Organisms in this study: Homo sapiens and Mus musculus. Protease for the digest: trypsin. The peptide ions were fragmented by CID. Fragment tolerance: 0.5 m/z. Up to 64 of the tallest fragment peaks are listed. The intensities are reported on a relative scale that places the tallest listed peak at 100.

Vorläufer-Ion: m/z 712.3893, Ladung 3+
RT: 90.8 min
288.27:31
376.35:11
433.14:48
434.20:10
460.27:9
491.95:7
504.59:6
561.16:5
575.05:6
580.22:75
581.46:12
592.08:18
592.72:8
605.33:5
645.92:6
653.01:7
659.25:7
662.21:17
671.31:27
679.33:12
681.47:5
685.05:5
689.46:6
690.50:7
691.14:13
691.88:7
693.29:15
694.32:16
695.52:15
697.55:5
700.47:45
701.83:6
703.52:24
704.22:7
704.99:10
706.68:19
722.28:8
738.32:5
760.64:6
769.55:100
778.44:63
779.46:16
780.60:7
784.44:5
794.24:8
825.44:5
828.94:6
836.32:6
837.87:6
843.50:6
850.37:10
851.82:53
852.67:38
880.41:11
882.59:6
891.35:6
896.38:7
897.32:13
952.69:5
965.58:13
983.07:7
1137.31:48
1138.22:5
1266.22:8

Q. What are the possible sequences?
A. (tmt)-AHGALTSDNSGTTLFGK(tmt)
Estimated confidence: firm

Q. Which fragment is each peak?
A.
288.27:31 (unassigned)
376.35:11 (y1)
433.14:48 (y2)
434.20:10 (unassigned)
460.27:9 (unassigned)
491.95:7 (unassigned)
504.59:6 (unassigned)
561.16:5 (unassigned)
575.05:6 (unassigned)
580.22:75 (y3)
581.46:12 (unassigned)
592.08:18 (b10^2)
592.72:8 (unassigned)
605.33:5 (unassigned)
645.92:6 (unassigned)
653.01:7 (unassigned)
659.25:7 (unassigned)
662.21:17 (b12-H2O^2 or b5-NH3)
671.31:27 (b12^2)
679.33:12 (b5)
681.47:5 (unassigned)
685.05:5 (unassigned)
689.46:6 (unassigned)
690.50:7 (unassigned)
691.14:13 (unassigned)
691.88:7 (unassigned)
693.29:15 (y4)
694.32:16 (unassigned)
695.52:15 (unassigned)
697.55:5 (unassigned)
700.47:45 (unassigned)
701.83:6 (unassigned)
703.52:24 (unassigned)
704.22:7 (unassigned)
704.99:10 (unassigned)
706.68:19 (unassigned)
722.28:8 (unassigned)
738.32:5 (unassigned)
760.64:6 (unassigned)
769.55:100 (b14-H2O^2)
778.44:63 (b14^2)
779.46:16 (unassigned)
780.60:7 (unassigned)
784.44:5 (unassigned)
794.24:8 (y5)
825.44:5 (unassigned)
828.94:6 (unassigned)
836.32:6 (unassigned)
837.87:6 (unassigned)
843.50:6 (unassigned)
850.37:10 (b7-NH3)
851.82:53 (b15^2)
852.67:38 (unassigned)
880.41:11 (b16^2)
882.59:6 (unassigned)
891.35:6 (unassigned)
896.38:7 (unassigned)
897.32:13 (unassigned)
952.69:5 (unassigned)
965.58:13 (unassigned)
983.07:7 (unassigned)
1137.31:48 (unassigned)
1138.22:5 (unassigned)
1266.22:8 (unassigned)

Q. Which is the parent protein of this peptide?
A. G protein-regulated inducer of neurite outgrowth 1 (Gprin1, Q3UNH4, Mus musculus), residues 65 to 81.

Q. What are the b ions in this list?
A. b5, b10, b12, b14, b15 and b16.

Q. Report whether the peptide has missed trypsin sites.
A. No.